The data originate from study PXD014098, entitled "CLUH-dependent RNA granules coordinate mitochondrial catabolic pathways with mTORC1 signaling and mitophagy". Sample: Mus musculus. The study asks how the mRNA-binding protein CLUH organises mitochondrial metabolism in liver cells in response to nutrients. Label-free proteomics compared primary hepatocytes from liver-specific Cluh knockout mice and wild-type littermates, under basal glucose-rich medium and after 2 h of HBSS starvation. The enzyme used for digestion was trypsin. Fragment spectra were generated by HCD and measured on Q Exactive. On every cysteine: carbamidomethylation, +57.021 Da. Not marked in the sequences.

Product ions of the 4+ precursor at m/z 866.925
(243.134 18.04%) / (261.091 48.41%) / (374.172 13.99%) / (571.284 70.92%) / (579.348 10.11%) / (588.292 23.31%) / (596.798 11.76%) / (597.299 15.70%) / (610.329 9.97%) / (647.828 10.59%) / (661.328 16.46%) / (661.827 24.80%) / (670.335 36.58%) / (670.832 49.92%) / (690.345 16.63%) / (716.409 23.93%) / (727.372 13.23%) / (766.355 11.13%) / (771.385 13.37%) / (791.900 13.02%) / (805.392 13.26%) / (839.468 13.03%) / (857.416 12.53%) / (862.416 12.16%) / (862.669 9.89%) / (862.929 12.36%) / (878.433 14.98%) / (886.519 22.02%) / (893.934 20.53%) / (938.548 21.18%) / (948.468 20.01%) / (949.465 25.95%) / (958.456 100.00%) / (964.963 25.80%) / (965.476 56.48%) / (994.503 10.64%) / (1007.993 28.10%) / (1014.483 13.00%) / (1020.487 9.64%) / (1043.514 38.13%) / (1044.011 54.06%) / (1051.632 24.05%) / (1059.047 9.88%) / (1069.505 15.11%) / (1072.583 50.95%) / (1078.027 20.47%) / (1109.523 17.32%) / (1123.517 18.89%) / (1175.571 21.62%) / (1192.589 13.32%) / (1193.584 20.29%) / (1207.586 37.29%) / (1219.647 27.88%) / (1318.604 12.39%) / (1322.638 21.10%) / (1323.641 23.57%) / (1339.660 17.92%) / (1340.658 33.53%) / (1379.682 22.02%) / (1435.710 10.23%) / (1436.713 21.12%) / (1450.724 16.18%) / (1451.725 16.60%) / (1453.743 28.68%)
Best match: LRDADPILRCEMASTGEVACFGEGIHTAFLK, strong, 90%
Bond coverage: 12 of 30 | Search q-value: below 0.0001 | Precursor neutral mass: 3463.671 Da | Residues whose order the peaks leave open: L1-D5, P6-A13, S14-G16, G22-E23, T27-K31
Peak annotations:
(243.134 18.04%) = unassigned / (261.091 48.41%) = internal EM / (374.172 13.99%) = unassigned / (571.284 70.92%) = b5 / (579.348 10.11%) = y5 / (588.292 23.31%) = unassigned / (596.798 11.76%) = unassigned / (597.299 15.70%) = unassigned / (610.329 9.97%) = y11++ / (647.828 10.59%) = unassigned / (661.328 16.46%) = unassigned / (661.827 24.80%) = b11-NH3++ / (670.335 36.58%) = unassigned / (670.832 49.92%) = unassigned / (690.345 16.63%) = y12++ / (716.409 23.93%) = y6 / (727.372 13.23%) = unassigned / (766.355 11.13%) = unassigned / (771.385 13.37%) = b13++ / (791.900 13.02%) = unassigned / (805.392 13.26%) = unassigned / (839.468 13.03%) = unassigned / (857.416 12.53%) = unassigned / (862.416 12.16%) = p-H2O++++ / (862.669 9.89%) = p-NH3++++ / (862.929 12.36%) = unassigned / (878.433 14.98%) = unassigned / (886.519 22.02%) = y8 / (893.934 20.53%) = b16++ / (938.548 21.18%) = unassigned / (948.468 20.01%) = unassigned / (949.465 25.95%) = unassigned / (958.456 100.00%) = b17++ / (964.963 25.80%) = unassigned / (965.476 56.48%) = y26+++ / (994.503 10.64%) = unassigned / (1007.993 28.10%) = b18++ / (1014.483 13.00%) = unassigned / (1020.487 9.64%) = unassigned / (1043.514 38.13%) = b19++ / (1044.011 54.06%) = b19++ isotope / (1051.632 24.05%) = unassigned / (1059.047 9.88%) = unassigned / (1069.505 15.11%) = unassigned / (1072.583 50.95%) = y10 / (1078.027 20.47%) = unassigned / (1109.523 17.32%) = unassigned / (1123.517 18.89%) = b20++ / (1175.571 21.62%) = unassigned / (1192.589 13.32%) = unassigned / (1193.584 20.29%) = unassigned / (1207.586 37.29%) = unassigned / (1219.647 27.88%) = y11 / (1318.604 12.39%) = b24++ / (1322.638 21.10%) = unassigned / (1323.641 23.57%) = unassigned / (1339.660 17.92%) = unassigned / (1340.658 33.53%) = unassigned / (1379.682 22.02%) = y12 / (1435.710 10.23%) = unassigned / (1436.713 21.12%) = unassigned / (1450.724 16.18%) = y13 / (1451.725 16.60%) = y13 isotope / (1453.743 28.68%) = unassigned